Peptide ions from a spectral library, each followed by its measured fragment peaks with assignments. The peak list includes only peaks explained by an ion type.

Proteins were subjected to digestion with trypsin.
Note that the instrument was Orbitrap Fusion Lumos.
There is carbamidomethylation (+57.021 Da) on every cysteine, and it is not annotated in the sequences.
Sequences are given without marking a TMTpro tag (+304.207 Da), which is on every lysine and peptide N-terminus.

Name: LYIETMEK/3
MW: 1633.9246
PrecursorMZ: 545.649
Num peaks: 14
136.076 17 imm. Y
281.680 9 y2-18^2
305.212 29 intact tag
418.297 60 b1
451.319 68 y1
562.352 14 y2-18
580.362 72 y2
581.362 100 b2
694.442 38 b3
711.398 8 y3
812.447 13 y4
823.489 37 b4
906.525 19 b5-18
924.536 17 b5
Match confidence: confident, 99%

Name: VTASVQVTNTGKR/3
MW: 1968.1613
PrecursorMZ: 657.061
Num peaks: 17
305.215 38 intact tag
376.289 41 a1
404.281 85 b1
505.330 33 b2
576.365 21 b3
651.392 51 parent-17^3
663.401 39 b4
762.465 34 b5
783.449 100 y12^2
862.498 26 y5-17
890.529 54 b6
980.584 33 y6
1079.654 39 y7
1207.714 34 y8
1306.767 19 y9
1393.820 23 y10
1565.902 37 y12
Match confidence: confident, 99%

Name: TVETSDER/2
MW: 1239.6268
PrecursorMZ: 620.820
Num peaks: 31
158.092 2 y1-17
175.119 19 y1
245.077 1 int. DE
286.152 3 y2-18
287.135 5 y2-17
304.162 100 y2
305.214 3 intact tag
378.267 1 a1
402.162 2 y3-17
406.262 10 b1
419.189 2 y3
433.157 1 int. ETSD
477.336 1 a2
487.321 1 b2-18
489.193 2 y4-17
505.330 9 b2
506.220 2 y4
590.242 1 y5-17
606.379 2 a3
607.269 13 y5
611.815 5 parent-18^2
634.373 14 b3
707.425 1 a4
717.411 2 b4-18
735.420 6 b4
736.312 2 y6
804.440 2 b5-18
822.456 3 b5
835.377 5 y7
919.468 3 b6-18
937.480 33 b6
Match confidence: confident, 99%